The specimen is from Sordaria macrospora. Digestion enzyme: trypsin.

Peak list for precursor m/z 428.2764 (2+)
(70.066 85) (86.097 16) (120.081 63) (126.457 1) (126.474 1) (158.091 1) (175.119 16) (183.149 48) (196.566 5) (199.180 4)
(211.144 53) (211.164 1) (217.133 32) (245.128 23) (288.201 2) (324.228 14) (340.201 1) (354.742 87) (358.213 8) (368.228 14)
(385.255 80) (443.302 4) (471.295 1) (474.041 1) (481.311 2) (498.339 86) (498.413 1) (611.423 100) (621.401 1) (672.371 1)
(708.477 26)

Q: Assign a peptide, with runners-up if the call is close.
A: FPLLPLR
Estimated probability: 99%

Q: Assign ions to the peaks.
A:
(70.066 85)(imm(P)) (86.097 16)(imm(L/I)) (120.081 63)(imm(F)) (126.457 1)(unassigned) (126.474 1)(unassigned) (158.091 1)(y1-17) (175.119 16)(y1) (183.149 48)(int(PL-28)) (196.566 5)(unassigned) (199.180 4)(unassigned)
(211.144 53)(int(PL)) (211.164 1)(unassigned) (217.133 32)(a2) (245.128 23)(b2) (288.201 2)(y2) (324.228 14)(int(PLL)) (340.201 1)(b3-18) (354.742 87)(y6^2) (358.213 8)(b3) (368.228 14)(y3-17)
(385.255 80)(y3) (443.302 4)(a4) (471.295 1)(b4) (474.041 1)(unassigned) (481.311 2)(y4-17) (498.339 86)(y4) (498.413 1)(unassigned) (611.423 100)(y5) (621.401 1)(unassigned) (672.371 1)(unassigned)
(708.477 26)(y6)

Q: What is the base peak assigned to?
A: The peak at m/z 611.423 is the ion y5, which here means the last 5 residues (LLPLR), charge 1+.

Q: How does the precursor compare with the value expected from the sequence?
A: Calculated m/z 428.2762 implies an error of +0.5 ppm.